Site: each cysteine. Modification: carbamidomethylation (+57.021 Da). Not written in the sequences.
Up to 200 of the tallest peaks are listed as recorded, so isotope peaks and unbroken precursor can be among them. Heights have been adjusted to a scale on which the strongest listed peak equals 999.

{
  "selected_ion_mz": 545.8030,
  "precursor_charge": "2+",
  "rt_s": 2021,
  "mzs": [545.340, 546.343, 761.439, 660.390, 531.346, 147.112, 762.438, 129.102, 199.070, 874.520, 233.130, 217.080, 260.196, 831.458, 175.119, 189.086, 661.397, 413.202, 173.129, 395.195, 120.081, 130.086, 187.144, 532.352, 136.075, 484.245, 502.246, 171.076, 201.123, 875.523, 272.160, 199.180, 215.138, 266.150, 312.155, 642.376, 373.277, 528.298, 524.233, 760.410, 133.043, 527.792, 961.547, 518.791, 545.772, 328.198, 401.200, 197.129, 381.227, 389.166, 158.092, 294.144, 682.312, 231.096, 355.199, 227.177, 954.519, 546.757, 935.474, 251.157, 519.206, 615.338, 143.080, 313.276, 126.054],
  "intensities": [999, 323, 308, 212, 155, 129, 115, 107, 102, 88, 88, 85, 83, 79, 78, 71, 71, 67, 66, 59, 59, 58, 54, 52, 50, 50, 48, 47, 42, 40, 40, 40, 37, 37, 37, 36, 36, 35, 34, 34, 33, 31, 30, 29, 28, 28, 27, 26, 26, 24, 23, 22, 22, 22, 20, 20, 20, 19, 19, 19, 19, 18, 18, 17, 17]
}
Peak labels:
- y1, 147.11
- y2, 260.20
- y3, 373.28
- y5, 531.35
- y6, 660.39
- y7, 761.44
- y7 2+, 381.23
- y8, 874.52
- y9, 961.55
- b2, 217.08
- y1-H2O, 129.10
- y1-NH3, 130.09
- y6-H2O, 642.38
- b2-H2O, 199.07
- b3-H2O, 312.16
- b4-H2O, 413.20
- a2, 189.09
- SL-CO internal, 173.13
- LT-CO internal, 187.14
- LT-H2O internal, 197.13
- SL internal, 201.12
- LT internal, 215.14
- TE internal, 231.10
- SAL internal, 272.16
- TESA internal, 389.17
- ESAL internal, 401.20
- y5 isotope, 532.35
- y6 isotope, 661.40
- y7 isotope, 762.44
- y8 isotope, 875.52
Best candidate: ESLTESALIK
Conf.: very strong, 99%
Other contenders: none in contention
Mods: none; Molecular formula: C47H83N11O18; Calculated mass: 1089.5918 Da; Error: -0.3 ppm; Share of listed intensity explained: 47%; Cleavages seen: 8 of 9; Species: Caenorhabditis elegans; Precursor neutral mass: 1089.591 Da; Residues whose order the peaks leave open: S6-A7

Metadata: In terms of species, the sample is from Caenorhabditis elegans. Sample details: material: embryos; treatment: heat stress (26 °C); extract: GFP-Trap immunoprecipitation. The digesting enzyme was trypsin. MS2 spectra: HCD, acquired on Orbitrap Exploris 480.